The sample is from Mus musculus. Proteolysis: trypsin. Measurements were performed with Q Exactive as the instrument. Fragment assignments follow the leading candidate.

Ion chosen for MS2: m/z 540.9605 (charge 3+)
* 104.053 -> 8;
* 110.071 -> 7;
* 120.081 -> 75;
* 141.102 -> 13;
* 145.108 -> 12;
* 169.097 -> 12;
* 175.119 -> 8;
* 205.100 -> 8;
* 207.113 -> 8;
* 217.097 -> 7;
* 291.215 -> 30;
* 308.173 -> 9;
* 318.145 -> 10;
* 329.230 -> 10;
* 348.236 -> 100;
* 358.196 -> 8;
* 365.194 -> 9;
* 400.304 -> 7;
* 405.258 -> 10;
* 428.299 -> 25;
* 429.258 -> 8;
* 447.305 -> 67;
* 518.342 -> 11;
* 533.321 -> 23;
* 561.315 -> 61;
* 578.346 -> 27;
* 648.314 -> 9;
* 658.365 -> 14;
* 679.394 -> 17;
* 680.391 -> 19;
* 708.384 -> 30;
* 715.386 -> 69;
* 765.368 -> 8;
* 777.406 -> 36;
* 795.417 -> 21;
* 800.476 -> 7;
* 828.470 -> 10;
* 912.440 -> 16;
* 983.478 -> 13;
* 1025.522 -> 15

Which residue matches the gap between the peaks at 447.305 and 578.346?
Measured gap 131.041 versus residue mass 131.040: a match to methionine (M).

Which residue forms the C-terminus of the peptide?
K = lysine.

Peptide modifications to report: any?
Yes, it is modified: an iTRAQ 4-plex tag on the N-terminus and an iTRAQ 4-plex tag on K12.

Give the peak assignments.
[(291.22, "y1"), (348.24, "y2"), (447.31, "y3"), (578.35, "y4"), (679.39, "y5"), (308.17, "b1"), (365.19, "b2"), (561.32, "b4"), (708.38, "b5"), (795.42, "b6"), (777.41, "b6-18"), (1025.52, "b8-18"), (533.32, "a4"), (680.39, "a5"), (104.05, "M immonium"), (120.08, "F immonium"), (145.11, "cleaved tag")]

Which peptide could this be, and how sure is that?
{"[+144.1021]-YGPVFSFTMVGK[+144.1021]": "confident"}

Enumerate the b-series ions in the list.
b1, b2, b4, b5 and b6.

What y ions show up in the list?
y1, y2, y3, y4 and y5.

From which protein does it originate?
Lanosterol 14-alpha demethylase (Cyp51a1, Q8K0C4), residues 92 to 103.

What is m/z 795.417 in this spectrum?
Peak m/z 795.417 -> b6: the first 6 residues (YGPVFS), charge 1+.